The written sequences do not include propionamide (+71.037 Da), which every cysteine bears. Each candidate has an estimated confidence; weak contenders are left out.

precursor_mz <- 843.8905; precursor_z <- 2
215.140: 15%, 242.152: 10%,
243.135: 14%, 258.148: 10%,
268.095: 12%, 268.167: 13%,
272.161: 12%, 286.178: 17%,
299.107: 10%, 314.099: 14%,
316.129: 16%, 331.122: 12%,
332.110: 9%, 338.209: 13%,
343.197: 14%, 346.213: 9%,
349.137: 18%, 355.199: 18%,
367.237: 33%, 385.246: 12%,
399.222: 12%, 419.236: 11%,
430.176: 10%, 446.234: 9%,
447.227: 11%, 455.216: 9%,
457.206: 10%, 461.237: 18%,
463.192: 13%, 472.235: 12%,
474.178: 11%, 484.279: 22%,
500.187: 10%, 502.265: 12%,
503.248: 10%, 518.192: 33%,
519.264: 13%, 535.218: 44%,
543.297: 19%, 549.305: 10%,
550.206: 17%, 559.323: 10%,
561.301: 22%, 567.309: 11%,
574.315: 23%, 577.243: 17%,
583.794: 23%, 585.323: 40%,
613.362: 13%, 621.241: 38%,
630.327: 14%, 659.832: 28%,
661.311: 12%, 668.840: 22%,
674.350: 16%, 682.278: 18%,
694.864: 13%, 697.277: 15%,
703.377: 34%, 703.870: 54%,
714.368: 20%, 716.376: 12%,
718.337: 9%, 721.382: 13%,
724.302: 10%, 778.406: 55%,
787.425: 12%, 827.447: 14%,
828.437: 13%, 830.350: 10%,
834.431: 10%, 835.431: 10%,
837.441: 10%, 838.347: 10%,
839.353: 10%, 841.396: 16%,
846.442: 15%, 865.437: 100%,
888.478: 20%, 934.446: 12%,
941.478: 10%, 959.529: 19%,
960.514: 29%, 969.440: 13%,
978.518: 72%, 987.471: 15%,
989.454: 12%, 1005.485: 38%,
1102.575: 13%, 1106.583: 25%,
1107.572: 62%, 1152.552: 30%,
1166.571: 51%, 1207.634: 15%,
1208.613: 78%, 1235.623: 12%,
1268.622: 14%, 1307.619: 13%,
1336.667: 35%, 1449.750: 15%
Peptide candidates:
- ALTVACNNFFWENS, 0.90
Molecular formula: C76H107N19O23S; Theoretical neutral mass: 1685.7508 Da; Precursor mass error: +9.3 ppm; Intensity explained: 16%; Cleavages seen: 6 of 13; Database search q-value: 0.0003; Organism: Homo sapiens
Annotated peaks: 268.167 b3-H2O | 286.178 b3 | 331.122 y3-H2O | 332.110 y3-NH3 | 349.137 y3 | 367.237 b4-H2O | 385.246 b4 | 518.192 y4-NH3 | 535.218 y4 | 630.327 b6 | 682.278 y5 | 841.396 b8-NH3 | 987.471 b9-H2O | 1005.485 b9 | 1152.552 b10

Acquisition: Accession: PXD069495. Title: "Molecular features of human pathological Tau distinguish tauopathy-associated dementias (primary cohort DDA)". Sample: Homo sapiens. Sample conditions: material: cerebral cortex; clinical group: chronic traumatic encephalopathy; extract: sarkosyl-insoluble fraction. The digestion used trypsin. The instrument in this experiment was timsTOF Pro.